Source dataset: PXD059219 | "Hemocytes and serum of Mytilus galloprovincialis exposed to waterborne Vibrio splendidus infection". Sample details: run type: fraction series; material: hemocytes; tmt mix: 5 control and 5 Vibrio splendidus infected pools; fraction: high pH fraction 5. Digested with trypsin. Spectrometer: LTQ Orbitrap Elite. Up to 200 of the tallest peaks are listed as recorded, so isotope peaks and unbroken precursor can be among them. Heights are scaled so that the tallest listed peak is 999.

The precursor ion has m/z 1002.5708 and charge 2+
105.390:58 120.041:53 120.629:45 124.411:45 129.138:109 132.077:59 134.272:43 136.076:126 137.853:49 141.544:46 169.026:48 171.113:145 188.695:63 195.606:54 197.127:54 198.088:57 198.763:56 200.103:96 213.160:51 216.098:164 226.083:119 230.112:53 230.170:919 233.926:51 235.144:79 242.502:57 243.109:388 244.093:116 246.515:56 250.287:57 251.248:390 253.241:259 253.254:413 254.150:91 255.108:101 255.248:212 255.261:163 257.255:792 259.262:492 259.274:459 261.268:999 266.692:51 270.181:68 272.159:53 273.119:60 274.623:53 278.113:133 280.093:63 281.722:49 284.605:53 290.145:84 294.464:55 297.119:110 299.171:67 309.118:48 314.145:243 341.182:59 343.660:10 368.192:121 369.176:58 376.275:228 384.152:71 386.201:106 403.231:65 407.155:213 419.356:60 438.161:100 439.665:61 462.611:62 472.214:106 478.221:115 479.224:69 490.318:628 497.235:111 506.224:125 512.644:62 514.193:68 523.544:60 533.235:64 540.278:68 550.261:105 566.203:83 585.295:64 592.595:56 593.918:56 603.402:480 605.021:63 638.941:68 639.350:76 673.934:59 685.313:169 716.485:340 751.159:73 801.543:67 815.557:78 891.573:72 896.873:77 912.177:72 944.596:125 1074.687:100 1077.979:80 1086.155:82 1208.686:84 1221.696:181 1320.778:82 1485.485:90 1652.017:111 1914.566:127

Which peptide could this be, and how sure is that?
LGTNQAVVYNEVLLNK(+229.16)
ID confidence: confident, 99%

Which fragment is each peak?
230.170 [whole tag] | 490.318 [y2] | 603.402 [y3] | 716.485 [y4] | 314.145 [internal NQA] | 376.275 [y1] | 407.155 [internal YNE] | 1221.696 [y8] | 171.113 [b2] | 136.076 [imm Y] | 944.596 [y6] | 506.224 [internal VYNE] | 368.192 [b4-H2O] | 497.235 [b5-NH3] | 129.138 [reporter ion] | 386.201 [b4] | 255.108 [internal GTN-H2O] | 254.150 [b3-H2O] | 1320.778 [y9] | 815.557 [y5] | 270.181 [internal AVV] | 299.171 [internal QAV] | 585.295 [b6] | 273.119 [internal GTN] | 369.176 [b4-NH3] | 272.159 [b3]

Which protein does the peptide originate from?
Putative C1q domain containing protein MgC1q15 (MgC1q15, F0V452), residues 61 to 76; the same sequence is also encoded elsewhere (other genes: 1).

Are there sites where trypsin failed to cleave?
Missed sites: 0.

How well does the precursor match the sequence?
The theoretical m/z is 1002.5700, which gives an error of +0.8 ppm.

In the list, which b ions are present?
b2, b3, b4 and b6.